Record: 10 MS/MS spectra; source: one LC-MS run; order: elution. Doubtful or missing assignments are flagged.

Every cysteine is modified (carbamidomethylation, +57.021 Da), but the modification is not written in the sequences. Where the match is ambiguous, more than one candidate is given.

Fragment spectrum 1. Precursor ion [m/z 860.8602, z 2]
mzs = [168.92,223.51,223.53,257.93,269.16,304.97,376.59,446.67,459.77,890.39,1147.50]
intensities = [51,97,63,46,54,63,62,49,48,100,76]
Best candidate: LSDEEGAEGEGGTGEAGR, probability 60%
Labelled peaks:
y10	890.39
y13	1147.50

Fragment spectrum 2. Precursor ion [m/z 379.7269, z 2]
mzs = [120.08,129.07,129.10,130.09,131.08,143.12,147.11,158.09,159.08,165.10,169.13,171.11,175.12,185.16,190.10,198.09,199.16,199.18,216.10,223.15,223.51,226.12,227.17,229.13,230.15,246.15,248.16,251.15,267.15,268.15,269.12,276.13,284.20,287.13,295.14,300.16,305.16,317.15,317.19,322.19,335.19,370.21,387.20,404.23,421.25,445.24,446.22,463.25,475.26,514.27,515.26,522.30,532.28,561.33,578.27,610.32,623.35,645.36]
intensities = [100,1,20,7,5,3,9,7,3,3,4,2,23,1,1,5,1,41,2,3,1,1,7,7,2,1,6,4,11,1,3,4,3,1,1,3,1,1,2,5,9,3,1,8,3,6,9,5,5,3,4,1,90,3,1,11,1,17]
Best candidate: LLGASAAR, probability 99%
Labelled peaks:
y1	175.12
y2	246.15
y4	404.23
y5	475.26
y6	532.28
y7	645.36
b2	227.17
b3	284.20
y1-NH3	158.09
y2-NH3	229.13
y3-NH3	300.16
y4-NH3	387.20
y6-H2O	514.27
y6-NH3	515.26
a2	199.18
internal GA	129.07
internal AS-CO	131.08
internal LG-CO	143.12
internal AS	159.08
internal LG	171.11
internal GAS-H2O	198.09
internal GAS	216.10
internal GASA	287.13

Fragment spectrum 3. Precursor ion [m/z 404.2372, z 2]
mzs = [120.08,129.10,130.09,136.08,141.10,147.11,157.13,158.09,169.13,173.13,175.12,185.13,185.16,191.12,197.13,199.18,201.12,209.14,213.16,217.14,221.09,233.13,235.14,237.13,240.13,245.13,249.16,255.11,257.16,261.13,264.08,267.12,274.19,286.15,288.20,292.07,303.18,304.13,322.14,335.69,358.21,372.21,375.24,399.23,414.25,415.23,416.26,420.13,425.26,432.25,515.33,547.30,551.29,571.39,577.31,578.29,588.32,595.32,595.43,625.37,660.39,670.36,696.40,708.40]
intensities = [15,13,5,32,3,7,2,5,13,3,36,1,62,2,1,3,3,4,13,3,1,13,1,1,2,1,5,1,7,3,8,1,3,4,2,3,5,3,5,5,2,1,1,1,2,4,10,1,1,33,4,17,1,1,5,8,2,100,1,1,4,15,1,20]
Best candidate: VLYGTVR, probability 99%
Labelled peaks:
y1	175.12
y2	274.19
y3	375.24
y4	432.25
y5	595.32
y6	708.40
b2	213.16
y1-NH3	158.09
y2-NH3	257.16
y4-H2O	414.25
y5-H2O	577.31
y5-NH3	578.29
b3-H2O	358.21
b4-H2O	415.23
a2	185.16
internal TV-CO	173.13
internal TV	201.12
internal YG	221.09
internal YGT-H2O	304.13
internal YGT	322.14
imm. Y	136.08

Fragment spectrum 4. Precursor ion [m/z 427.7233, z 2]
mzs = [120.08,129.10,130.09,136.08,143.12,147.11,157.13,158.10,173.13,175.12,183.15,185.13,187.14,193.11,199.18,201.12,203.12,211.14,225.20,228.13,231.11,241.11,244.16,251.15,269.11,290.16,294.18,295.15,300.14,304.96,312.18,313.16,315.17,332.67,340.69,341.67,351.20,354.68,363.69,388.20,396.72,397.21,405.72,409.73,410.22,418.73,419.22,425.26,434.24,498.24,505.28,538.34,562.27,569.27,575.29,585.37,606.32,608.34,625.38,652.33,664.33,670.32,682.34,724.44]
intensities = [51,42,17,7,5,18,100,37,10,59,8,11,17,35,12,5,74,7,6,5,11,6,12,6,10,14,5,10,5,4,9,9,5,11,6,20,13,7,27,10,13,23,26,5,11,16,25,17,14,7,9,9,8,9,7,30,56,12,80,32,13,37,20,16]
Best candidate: AITAM[Oxidation]GFK, probability 99%
Labelled peaks:
y1	147.11
y2	294.18
y3	351.20
y4	498.24
y5	569.27
y6	670.32
b2	185.13
y1-H2O	129.10
y1-NH3	130.09
y4-CH4SO	434.24
y4-NH3 2+	241.11
y5-CH4SO	505.28
y6-CH4SO	606.32
a2	157.13
imm. F	120.08
Another precursor seems to contribute: MVSIIHR/2 at m/z 428.24, with y1 175.12, b2 231.11, y2 312.18, y3 425.26, y4 538.34, y5 625.38, y6 724.44

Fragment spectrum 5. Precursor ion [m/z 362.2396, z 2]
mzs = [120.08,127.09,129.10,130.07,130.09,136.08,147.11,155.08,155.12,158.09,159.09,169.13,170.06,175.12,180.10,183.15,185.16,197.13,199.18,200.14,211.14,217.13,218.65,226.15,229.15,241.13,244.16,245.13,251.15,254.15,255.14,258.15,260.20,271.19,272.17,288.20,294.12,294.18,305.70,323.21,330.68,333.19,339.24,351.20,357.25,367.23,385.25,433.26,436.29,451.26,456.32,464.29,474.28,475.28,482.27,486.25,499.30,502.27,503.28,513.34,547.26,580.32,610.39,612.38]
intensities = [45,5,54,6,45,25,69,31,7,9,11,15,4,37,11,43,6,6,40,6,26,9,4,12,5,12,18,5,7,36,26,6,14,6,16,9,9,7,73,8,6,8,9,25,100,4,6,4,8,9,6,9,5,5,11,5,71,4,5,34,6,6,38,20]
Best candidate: LPGVPIK, probability 99%
Labelled peaks:
y1	147.11
y2	260.20
y3	357.25
y4	456.32
y5	513.34
y6	610.39
y6 2+	305.70
b2	211.14
b4	367.23
b5	464.29
y1-H2O	129.10
y1-NH3	130.09
y3-H2O	339.24
a2	183.15
a5	436.29
internal PGV	254.15
internal PGVP	351.20

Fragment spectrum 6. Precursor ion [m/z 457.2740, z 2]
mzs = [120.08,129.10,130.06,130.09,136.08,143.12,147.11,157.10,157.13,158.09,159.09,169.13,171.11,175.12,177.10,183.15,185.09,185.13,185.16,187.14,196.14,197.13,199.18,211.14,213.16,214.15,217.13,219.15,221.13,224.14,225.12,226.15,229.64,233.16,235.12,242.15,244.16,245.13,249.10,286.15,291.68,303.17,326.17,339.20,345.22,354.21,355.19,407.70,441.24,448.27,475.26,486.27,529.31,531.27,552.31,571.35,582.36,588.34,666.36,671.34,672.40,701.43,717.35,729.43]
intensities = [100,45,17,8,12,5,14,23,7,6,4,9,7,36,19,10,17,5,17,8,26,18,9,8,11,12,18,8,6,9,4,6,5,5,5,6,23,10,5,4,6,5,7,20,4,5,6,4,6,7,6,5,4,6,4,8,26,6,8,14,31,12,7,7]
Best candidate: QLTLPVSR, probability 98%
Labelled peaks:
y1	175.12
y4 2+	229.64
y5	571.35
y6	672.40
b2	242.15
y1-NH3	158.09
y2-NH3	245.13
y4-NH3	441.24
y4-NH3 2+	221.13
b2-H2O	224.14
b2-NH3	225.12
b3-NH3	326.17
a2	214.15
precursor-H2O 2+	448.27

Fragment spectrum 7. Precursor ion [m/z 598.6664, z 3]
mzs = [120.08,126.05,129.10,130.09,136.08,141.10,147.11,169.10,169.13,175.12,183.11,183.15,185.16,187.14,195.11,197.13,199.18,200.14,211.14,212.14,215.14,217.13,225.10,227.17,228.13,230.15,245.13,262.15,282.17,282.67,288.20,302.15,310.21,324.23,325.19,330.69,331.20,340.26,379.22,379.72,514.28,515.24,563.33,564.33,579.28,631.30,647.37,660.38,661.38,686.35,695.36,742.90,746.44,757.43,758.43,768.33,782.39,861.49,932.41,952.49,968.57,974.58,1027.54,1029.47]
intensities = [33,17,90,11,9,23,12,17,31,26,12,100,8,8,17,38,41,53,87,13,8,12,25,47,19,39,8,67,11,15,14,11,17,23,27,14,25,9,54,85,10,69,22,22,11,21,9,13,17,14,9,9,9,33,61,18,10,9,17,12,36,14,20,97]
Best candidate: VPLILTKPPQQAMDSR, probability 99%
Labelled peaks:
y1	175.12
y2	262.15
y8	932.41
y9	1029.47
y9 2+	515.24
y10 2+	579.28
y12 2+	686.35
y13 2+	742.90
b2	197.13
b3	310.21
y2-NH3	245.13
a2	169.13
internal PLI	324.23
internal LIL	340.26

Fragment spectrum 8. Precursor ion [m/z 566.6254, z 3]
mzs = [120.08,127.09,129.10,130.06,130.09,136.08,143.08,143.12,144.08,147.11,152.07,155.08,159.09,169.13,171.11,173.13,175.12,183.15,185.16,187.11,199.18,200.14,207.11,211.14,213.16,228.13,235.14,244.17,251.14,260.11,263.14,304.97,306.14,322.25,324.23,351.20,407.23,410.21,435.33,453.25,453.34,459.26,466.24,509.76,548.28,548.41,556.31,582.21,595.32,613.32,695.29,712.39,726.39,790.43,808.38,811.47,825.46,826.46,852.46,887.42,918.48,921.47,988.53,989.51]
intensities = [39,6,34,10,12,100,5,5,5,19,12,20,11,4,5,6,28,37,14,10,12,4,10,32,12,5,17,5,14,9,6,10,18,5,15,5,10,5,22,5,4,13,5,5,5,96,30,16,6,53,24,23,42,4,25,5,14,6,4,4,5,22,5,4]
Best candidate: AGMQPGLTMVVGPPGTGK, probability 90%
Labelled peaks:
y1	147.11
y5	459.26
y6	556.31
y7	613.32
y8	712.39
y9	811.47
b3	260.11
b9	887.42
y1-H2O	129.10
y1-NH3	130.09
y2-NH3	187.11
y7-H2O	595.32
Another precursor seems to contribute: AAYVLFYQR/2 at m/z 565.80, with b2 143.08, y1 175.12, b3 306.14, y3 466.24, y5 726.39, y6 825.46

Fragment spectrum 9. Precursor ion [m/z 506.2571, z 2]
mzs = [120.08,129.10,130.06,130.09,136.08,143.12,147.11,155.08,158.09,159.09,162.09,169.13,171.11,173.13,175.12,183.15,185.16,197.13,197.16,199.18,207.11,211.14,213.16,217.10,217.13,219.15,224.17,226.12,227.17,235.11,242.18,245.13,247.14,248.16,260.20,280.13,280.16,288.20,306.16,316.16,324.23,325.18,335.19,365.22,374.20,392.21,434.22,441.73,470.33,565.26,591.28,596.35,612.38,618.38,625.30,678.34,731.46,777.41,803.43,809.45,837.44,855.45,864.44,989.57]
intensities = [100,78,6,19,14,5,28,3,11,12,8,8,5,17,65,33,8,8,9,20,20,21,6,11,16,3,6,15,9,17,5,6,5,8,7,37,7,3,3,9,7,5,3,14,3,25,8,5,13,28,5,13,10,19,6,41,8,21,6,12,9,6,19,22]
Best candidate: FSVLMQMR, probability 99%
Labelled peaks:
y1	175.12
y2	306.16
y3	434.22
y4	565.26
y5	678.34
y6	777.41
y7	864.44
b2	235.11
y1-NH3	158.09
b2-H2O	217.10
b3-H2O	316.16
a2	207.11
imm. F	120.08

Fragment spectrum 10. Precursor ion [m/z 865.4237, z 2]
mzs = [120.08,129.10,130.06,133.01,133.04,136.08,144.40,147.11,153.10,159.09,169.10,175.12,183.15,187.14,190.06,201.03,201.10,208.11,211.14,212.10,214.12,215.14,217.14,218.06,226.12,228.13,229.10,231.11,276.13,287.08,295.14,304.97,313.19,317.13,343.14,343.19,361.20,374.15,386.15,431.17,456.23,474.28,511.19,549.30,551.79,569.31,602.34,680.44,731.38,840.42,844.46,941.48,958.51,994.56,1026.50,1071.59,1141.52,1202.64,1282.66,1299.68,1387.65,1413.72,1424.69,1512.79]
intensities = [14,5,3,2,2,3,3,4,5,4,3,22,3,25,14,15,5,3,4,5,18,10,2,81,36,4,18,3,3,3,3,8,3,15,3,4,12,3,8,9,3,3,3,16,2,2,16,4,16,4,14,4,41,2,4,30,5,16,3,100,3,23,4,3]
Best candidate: GCVNPMINIEQLWR, probability 99%
Labelled peaks:
y1	175.12
y2	361.20
y3	474.28
y4	602.34
y5	731.38
y6	844.46
y7	958.51
y8	1071.59
y9	1202.64
y10	1299.68
y11	1413.72
y12	1512.79
b2	218.06
b3	317.13
b4	431.17
y7-NH3	941.48
y10-NH3	1282.66
b5-NH3	511.19
a2	190.06
internal PM-CO	201.10
internal NP	212.10
internal VN	214.12
internal IN	228.13
internal PM	229.10
internal NPM	343.14
internal CVN	374.15
internal PMINI	569.31
imm. C(cam)	133.04
imm. W	159.09

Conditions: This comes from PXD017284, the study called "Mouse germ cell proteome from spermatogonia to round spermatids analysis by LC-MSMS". The sample is from Mus musculus. Proteomic profiling of mouse male germ cells isolated at nine sub-stages of spermatogenesis, from spermatogonia through meiosis to round spermatids. Each sample's peptides were split into five high-pH fractions and each fraction was analysed three times. Conditions of this sample: material: male germ cells; fraction: fraction 5. Peptides were produced with trypsin as the protease. Instrument used: Q Exactive HF. Fragmentation used: HCD.